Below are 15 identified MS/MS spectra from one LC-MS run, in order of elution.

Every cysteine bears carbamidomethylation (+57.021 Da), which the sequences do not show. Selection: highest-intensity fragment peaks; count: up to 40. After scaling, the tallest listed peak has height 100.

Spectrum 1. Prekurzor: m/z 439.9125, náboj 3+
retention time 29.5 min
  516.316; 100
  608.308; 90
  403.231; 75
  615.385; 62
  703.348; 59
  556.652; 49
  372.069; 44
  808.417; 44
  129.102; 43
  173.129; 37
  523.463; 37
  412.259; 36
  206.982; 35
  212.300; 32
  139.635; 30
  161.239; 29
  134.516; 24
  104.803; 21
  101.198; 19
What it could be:
#1 KMQDTVVLAQGK (0.90)
Assignments:
ion	m/z
y1-H2O+	129.102
y4+	403.231
internal VLAQ	412.259
y5+	516.316
y6+	615.385
b6+	703.348

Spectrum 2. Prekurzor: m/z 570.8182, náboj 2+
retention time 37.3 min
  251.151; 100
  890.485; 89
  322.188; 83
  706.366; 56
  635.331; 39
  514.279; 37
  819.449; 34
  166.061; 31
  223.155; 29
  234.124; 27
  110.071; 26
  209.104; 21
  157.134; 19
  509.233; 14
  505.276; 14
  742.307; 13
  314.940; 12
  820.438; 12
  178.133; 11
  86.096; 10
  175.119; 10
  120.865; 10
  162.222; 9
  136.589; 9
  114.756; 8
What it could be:
#1 LHALAGFQQR (0.99)
Assignments:
ion	m/z
immonium L/I	86.096
immonium H	110.071
y1+	175.119
internal HA	209.104
a2+	223.155
b2+	251.151
b3+	322.188
y9++	514.279
y5+	635.331
y6+	706.366
y7+	819.449
y8+	890.485

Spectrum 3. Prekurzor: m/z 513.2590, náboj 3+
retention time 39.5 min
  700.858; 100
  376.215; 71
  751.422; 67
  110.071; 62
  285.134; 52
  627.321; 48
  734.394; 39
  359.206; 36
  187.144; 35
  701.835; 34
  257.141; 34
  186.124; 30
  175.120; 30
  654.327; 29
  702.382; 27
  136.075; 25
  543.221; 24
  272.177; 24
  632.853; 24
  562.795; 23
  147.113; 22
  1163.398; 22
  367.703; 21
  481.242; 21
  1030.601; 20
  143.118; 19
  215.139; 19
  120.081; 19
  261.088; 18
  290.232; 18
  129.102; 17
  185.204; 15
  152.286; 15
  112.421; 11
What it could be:
#1 HFEEMIPPERPR (0.99)
Assignments:
ion	m/z
immonium H	110.071
immonium F	120.081
y1+	175.120
a2+	257.141
internal EM	261.088
b2+	285.134
y6-NH3++	367.703
y6++	376.215
b4+	543.221
y9++	562.795
y10++	627.321
y11++	700.858
y6-NH3+	734.394
y6+	751.422

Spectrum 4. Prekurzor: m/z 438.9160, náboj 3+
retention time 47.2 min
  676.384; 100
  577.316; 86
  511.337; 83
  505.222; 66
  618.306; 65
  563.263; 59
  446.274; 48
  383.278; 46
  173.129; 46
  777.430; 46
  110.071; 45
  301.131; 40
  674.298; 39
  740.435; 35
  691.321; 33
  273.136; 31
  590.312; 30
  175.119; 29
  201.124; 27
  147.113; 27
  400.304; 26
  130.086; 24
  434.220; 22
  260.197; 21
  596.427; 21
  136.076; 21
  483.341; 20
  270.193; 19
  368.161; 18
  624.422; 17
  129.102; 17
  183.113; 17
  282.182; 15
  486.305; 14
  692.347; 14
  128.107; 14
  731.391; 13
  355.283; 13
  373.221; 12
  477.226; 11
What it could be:
#1 RLLQLQEQMR (0.99)
Assignments:
ion	m/z
y1+	175.119
b2+	270.193
a3+	355.283
b3+	383.278
y3+	434.220
a4+	483.341
b4+	511.337
y4+	563.263
a5+	596.427
b5+	624.422
y5-NH3+	674.298
y5+	691.321
Apparently also in the isolation window: VTVMASLR (2+, m/z 438.75): b2+ 201.124, y4+ 446.274, y5+ 577.316, y6+ 676.384, y7+ 777.430

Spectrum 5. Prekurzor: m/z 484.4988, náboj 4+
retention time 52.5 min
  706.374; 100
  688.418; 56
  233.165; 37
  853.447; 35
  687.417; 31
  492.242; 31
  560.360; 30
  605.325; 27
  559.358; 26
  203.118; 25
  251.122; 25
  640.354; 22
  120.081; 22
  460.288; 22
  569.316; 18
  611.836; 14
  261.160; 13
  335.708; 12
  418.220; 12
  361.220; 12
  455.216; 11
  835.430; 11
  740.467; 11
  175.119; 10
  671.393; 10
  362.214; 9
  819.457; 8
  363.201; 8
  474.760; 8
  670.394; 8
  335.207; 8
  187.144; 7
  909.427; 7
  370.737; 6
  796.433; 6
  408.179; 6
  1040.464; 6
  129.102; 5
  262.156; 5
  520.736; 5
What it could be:
#1 CASSPHGLVMVGVAGTVHR (0.90)
Assignments:
ion	m/z
y1+	175.119
b9++	455.216
b10++	520.736
y5+	569.316
y6+	640.354
b9+	909.427
b10+	1040.464
Apparently also in the isolation window: FMQVVVSR (2+, m/z 483.27): y3+ 361.220, y4+ 460.288, y5+ 559.358, y6+ 687.417

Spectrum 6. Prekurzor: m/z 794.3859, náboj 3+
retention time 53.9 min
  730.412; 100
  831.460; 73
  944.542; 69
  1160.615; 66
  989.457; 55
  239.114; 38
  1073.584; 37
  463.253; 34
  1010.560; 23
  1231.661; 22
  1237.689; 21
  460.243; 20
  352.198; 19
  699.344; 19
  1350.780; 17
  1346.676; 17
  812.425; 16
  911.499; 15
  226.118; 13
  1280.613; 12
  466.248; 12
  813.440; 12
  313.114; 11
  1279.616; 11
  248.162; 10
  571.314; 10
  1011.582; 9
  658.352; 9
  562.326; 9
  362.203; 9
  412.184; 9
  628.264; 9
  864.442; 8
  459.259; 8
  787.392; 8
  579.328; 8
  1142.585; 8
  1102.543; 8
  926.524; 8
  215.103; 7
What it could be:
#1 RVISDSESDIGGSDVEFKPDTK (0.90)
Assignments:
ion	m/z
y2+	248.162
y4+	460.243
b5+	571.314
b6+	658.352
b7+	787.392
y7+	864.442
b9+	989.457
b10+	1102.543
y12+	1279.616
y12+ 13C	1280.613

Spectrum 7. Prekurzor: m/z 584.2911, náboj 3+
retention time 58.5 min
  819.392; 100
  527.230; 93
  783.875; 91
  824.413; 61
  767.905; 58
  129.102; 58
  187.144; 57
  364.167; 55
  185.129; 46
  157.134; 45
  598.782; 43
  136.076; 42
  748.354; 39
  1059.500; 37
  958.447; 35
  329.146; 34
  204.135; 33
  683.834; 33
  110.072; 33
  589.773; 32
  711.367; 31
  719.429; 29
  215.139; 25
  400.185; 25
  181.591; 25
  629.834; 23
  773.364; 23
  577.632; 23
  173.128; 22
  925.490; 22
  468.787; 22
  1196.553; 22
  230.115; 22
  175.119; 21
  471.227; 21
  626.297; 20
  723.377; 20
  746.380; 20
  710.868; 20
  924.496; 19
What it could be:
#1 ALAELGYERTPSQCR (0.90)
Assignments:
ion	m/z
immonium Y	136.076
a2+	157.134
y1+	175.119
b2+	185.129
y9-H2O++	589.773
y9++	598.782
y11++	683.834
y6+	748.354
y13++	783.875
y9+	1196.553

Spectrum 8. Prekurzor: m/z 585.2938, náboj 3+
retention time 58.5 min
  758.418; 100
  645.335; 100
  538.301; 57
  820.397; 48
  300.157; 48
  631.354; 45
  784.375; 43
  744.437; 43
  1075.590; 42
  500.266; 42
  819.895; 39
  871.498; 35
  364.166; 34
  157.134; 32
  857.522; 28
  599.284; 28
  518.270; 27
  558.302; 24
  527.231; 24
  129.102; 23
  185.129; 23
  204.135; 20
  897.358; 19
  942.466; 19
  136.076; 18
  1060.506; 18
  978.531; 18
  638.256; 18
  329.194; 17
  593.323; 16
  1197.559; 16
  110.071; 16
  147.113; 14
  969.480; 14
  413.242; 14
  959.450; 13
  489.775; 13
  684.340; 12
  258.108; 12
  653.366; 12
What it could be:
#1 EHEQNMQLLLQQSR (0.90)
Assignments:
ion	m/z
immonium H	110.071
y4+	518.270
y5+	631.354
b5+	638.256
y6+	744.437
y7+	857.522
b7+	897.358
Apparently also in the isolation window: ADLLLSTQPGR (2+, m/z 585.83): b3+ 300.157, y3+ 329.194, b4+ 413.242, y5+ 558.302, y6+ 645.335, y7+ 758.418, y8+ 871.498

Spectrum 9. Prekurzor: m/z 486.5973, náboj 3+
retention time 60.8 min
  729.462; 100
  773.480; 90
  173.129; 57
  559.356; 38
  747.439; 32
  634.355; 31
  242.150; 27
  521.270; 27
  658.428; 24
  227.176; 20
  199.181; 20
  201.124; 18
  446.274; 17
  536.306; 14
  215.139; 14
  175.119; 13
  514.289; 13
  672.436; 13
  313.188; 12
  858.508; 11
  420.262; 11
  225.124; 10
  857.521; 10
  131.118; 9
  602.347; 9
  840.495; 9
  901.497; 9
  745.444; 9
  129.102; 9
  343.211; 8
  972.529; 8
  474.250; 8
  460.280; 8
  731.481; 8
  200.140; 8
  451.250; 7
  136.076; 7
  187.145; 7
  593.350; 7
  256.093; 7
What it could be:
#1 GSEIVAGLEKMPAR (0.90)
Assignments:
ion	m/z
y1+	175.119
b3-H2O+	256.093
y3+	343.211
y8++	451.250
y4+	474.250
y10++	536.306
y5+	602.347
y8+	901.497
y9+	972.529
Apparently also in the isolation window: IQAVLALSR (2+, m/z 485.81): b2+ 242.150, b3+ 313.188, y4+ 446.274, y5+ 559.356, y6+ 658.428, y7+ 729.462, y8+ 857.521

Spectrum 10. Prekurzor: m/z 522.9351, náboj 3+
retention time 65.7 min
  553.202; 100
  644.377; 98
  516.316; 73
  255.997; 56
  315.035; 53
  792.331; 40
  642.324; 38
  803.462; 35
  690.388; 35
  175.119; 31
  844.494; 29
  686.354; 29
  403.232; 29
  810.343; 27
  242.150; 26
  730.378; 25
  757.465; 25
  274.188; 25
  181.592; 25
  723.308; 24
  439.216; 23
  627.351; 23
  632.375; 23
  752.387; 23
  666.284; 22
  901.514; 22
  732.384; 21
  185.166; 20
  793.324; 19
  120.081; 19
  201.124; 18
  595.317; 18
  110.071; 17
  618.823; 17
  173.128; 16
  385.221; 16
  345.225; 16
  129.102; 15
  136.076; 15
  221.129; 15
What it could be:
#1 HDEGNLGSLQLEVR (0.99)
Assignments:
ion	m/z
immonium H	110.071
internal SL-CO	173.128
y1+	175.119
internal SL	201.124
internal LQ	242.150
y2+	274.188
y3-H2O+	385.221
y3+	403.232
y4+	516.316
b5+	553.202
y5-NH3+	627.351
y5+	644.377
b6+	666.284
b7+	723.308
y6+	757.465
b8-H2O+	792.331
b8+	810.343
y7+	844.494
y8+	901.514

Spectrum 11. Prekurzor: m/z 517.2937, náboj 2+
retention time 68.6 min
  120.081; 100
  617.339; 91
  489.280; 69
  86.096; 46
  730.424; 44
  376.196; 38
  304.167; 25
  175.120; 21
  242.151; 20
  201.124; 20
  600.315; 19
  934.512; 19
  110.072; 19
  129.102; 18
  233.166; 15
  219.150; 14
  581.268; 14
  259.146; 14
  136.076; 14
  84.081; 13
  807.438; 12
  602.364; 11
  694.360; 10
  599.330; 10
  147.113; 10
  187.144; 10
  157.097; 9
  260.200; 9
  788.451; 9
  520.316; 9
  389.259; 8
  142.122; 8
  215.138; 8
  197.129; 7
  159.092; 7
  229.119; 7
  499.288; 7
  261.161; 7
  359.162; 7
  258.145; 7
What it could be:
#1 VGFLQISNR (0.99)
Assignments:
ion	m/z
immonium L/I	86.096
immonium F	120.081
a2+	129.102
b2+	157.097
y1+	175.120
internal IS	201.124
internal FL-CO	233.166
internal LQ	242.151
internal FL	261.161
b3+	304.167
y3+	376.196
y4+	489.280
y5-H2O+	599.330
y5-NH3+	600.315
y5+	617.339
y6+	730.424
y8+	934.512

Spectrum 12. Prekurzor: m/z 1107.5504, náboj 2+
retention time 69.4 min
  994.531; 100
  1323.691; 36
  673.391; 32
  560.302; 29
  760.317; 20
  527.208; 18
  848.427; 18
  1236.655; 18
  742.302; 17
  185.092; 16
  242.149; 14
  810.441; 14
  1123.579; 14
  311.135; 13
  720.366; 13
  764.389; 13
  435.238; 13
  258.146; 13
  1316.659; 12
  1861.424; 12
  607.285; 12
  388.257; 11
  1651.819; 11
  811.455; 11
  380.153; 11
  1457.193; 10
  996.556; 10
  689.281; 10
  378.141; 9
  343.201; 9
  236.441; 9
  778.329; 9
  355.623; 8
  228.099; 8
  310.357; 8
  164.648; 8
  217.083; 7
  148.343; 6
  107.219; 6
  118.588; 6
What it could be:
#1 SGTTSESGALSLEPSHIGDLQK (0.90)
Assignments:
ion	m/z
internal PS	185.092
internal SE	217.083
b3-H2O+	228.099
internal LQ	242.149
y2-NH3+	258.146
y3+	388.257
internal PSHI	435.238
y5+	560.302
internal PSHIGD	607.285
y6+	673.391
b8-H2O+	689.281
b9-H2O+	760.317
b9+	778.329
y7+	810.441
y9+	994.531
y10+	1123.579
y11+	1236.655
y12+	1323.691

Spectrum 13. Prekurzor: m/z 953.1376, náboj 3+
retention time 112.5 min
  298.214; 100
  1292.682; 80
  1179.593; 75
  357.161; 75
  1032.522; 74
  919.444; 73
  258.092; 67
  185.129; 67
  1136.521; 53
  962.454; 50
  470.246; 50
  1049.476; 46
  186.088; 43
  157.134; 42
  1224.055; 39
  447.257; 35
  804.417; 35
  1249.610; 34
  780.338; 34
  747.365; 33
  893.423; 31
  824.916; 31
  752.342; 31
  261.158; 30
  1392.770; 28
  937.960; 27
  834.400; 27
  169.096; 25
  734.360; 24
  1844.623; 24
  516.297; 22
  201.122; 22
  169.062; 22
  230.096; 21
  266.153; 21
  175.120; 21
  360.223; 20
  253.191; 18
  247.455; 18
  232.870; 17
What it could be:
#1 AILLPMDLDAHISSMLSSGASCAAAAQR (0.90)
Assignments:
ion	m/z
a2+	157.134
y1+	175.120
b2+	185.129
b3+	298.214
y5+	516.297
y7+	747.365
y8+	834.400
y10+	962.454
y11+	1049.476
y12+	1136.521
y24++	1224.055
y13+	1249.610

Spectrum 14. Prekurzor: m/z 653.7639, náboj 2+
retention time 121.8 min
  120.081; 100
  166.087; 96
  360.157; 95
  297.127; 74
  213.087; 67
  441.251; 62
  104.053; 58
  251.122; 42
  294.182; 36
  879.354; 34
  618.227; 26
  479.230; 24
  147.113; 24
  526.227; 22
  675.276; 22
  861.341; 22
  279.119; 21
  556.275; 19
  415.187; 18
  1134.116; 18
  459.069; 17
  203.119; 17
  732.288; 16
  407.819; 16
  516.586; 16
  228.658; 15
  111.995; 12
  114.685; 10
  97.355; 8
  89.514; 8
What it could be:
#1 FMEDGLEGMMF (0.90)
Assignments:
ion	m/z
immonium M	104.053
immonium F	120.081
y1+	166.087
a2+	251.122
b2+	279.119
y2+	297.127
b6-H2O+	675.276
b8-H2O+	861.341
b8+	879.354

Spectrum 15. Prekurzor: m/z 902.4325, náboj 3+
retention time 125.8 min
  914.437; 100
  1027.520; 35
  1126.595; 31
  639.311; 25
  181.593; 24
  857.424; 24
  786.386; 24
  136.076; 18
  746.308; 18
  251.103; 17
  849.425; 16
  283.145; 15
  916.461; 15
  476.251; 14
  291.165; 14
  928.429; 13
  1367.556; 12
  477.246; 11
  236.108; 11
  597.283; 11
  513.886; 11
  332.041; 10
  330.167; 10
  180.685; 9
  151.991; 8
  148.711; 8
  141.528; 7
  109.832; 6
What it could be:
#1 DYLNEGAMADTADLVVLGAFYGQGSK (0.90)
Assignments:
ion	m/z
immonium Y	136.076
a2+	251.103
y3+	291.165
y5+	476.251
y6+	639.311
b7-NH3+	746.308
y7+	786.386
y8+	857.424
y9+	914.437
y10+	1027.520
y11+	1126.595
b13+	1367.556

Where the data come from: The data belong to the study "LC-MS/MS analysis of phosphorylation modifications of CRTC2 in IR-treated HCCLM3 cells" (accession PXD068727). The sample analysed here came from Homo sapiens. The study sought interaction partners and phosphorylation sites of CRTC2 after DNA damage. The sample: strain: HCCLM3; material: cells; treatment: ionizing irradiation; extract: CRTC2 pull-down, tryptic digest. Protease for the digest: trypsin. Peptides were fragmented with HCD and the spectra were recorded on Orbitrap Eclipse.